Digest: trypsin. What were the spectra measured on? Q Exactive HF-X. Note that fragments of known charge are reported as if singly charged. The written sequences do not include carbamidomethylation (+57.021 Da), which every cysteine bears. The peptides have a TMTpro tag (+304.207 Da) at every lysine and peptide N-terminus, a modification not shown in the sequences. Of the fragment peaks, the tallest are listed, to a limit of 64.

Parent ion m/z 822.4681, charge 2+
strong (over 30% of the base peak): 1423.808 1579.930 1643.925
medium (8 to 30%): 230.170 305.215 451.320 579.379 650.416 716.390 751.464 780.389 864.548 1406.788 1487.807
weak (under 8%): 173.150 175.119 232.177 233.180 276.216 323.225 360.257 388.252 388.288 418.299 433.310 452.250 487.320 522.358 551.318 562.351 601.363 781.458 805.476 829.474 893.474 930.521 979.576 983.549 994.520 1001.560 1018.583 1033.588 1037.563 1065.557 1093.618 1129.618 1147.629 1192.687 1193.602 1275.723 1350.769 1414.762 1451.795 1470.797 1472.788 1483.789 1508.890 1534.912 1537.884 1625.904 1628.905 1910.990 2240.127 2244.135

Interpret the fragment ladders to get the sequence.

Precursor: m/z 822.4681; charge: 2+; neutral mass: 1642.922 Da.

Starting from water plus a proton (19.018), the y series reads from the C-terminus:
y1 451.320: +432.302 = K(+304.21)
y2 579.379: +128.059 = Q
y3 650.416: +71.037 = A
y4 751.464: +101.048 = T
y5 864.548: +113.084 = L/I
y6 979.576: +115.028 = D
y7 1093.618: +114.042 = N
y8 1192.687: +99.069 = V
From the end of the y ladder to the whole peptide (MH+): 451.24 = M(+15.99) with the terminal +304.21

b ladder as read from the N-terminus, with a proton (1.007) as the base:
b1 452.250: +451.243 = M(+15.99) with the terminal +304.21
b2 551.318: +99.068 = V
b4 780.389: +229.071 = maybe D + N; order not shown
b5 893.474: +113.085 = L/I
b6 994.520: +101.046 = T
b7 1065.557: +71.037 = A
From the last b ion to the whole peptide (MH+ - H2O): 560.36 = maybe K(+304.21) + Q; order not shown

Matched to M(+15.99)VNDLTAQK, 1642.921 Da calc. These steps cannot tell L from I.

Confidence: confident, 99%
Interpreted peaks:
p 1643.93
y1 451.32
b4-CH4SO 716.39
y5 864.55
y3 650.42
y4 751.46
cleaved tag 305.22
y2 579.38
b4 780.39
b6-CH4SO 930.52
b1 452.25
y7 1093.62
y1-H2O 433.31
b5-CH4SO 829.47
b8-CH4SO 1129.62
b7-CH4SO 1001.56
y8 1192.69
y6 979.58
b6 994.52
b5 893.47
b2-CH4SO 487.32
b2 551.32
b3-CH4SO 601.36
b7 1065.56
y2-NH3 562.35
a7 1037.56